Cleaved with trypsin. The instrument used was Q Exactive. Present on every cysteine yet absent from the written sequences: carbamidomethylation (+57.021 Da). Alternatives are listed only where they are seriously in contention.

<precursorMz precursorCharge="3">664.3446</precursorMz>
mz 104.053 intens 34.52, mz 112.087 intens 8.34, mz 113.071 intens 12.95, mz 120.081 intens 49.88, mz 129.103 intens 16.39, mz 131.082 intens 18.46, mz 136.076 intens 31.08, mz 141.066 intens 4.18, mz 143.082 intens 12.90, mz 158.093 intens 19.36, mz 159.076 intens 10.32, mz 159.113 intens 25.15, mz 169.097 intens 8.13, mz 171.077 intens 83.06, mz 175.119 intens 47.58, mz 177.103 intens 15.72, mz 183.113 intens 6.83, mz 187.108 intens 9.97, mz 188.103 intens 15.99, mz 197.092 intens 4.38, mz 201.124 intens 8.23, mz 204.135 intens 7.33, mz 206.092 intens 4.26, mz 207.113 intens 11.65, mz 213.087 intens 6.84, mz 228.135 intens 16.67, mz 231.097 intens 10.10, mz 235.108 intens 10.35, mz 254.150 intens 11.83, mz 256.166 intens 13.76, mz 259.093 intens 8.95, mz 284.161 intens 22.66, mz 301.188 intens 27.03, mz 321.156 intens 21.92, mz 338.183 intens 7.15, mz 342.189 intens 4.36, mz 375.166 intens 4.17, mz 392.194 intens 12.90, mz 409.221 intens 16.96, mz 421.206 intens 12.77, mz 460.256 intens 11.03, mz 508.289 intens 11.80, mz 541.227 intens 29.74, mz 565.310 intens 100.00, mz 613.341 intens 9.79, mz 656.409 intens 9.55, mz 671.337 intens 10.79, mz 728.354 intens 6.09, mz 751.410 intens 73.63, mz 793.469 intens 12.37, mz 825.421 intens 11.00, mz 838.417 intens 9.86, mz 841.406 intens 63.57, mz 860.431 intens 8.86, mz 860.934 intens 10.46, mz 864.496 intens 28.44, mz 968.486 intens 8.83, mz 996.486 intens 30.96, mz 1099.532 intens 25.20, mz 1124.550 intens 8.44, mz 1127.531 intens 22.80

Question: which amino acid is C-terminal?
Arginine (R).

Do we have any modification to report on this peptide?
No, none.

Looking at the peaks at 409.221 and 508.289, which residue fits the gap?
Peak-to-peak difference 99.068; matches valine (V), residue mass 99.068.

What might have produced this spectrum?
GTLNARPDNGMLSVGVAYR
How sure: near certain
Alternatives: none close

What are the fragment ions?
104.053 -> imm(M), 112.087 -> imm(R-NH3), 131.082 -> a_2, 136.076 -> imm(Y), 141.066 -> b_2-H2O, 158.093 -> y_1-NH3, 159.076 -> b_2, 159.113 -> int(SV-CO), 169.097 -> int(SV-H2O), 175.119 -> y_1, 183.113 -> int(LS-H2O), 187.108 -> int(SV), 201.124 -> int(LS), 207.113 -> int(AY-CO), 213.087 -> int(PD), 228.135 -> int(LN), 235.108 -> int(AY), 254.150 -> b_3-H2O, 256.166 -> int(VGV), 321.156 -> y_2-NH3, 338.183 -> y_2, 342.189 -> int(NAR), 392.194 -> y_3-NH3, 409.221 -> y_3, 508.289 -> y_4, 565.310 -> y_5, 613.341 -> b_6, 751.410 -> y_7, 825.421 -> b_8, 860.431 -> y_16++, 860.934 -> y_16++ isotope, 864.496 -> y_8, 968.486 -> a_10, 996.486 -> b_10, 1099.532 -> a_11, 1127.531 -> b_11

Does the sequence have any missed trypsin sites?
Zero missed sites.

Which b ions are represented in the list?
b2, b6, b8, b10 and b11.

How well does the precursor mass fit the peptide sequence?
Calc. m/z 664.3424, error +3.3 ppm.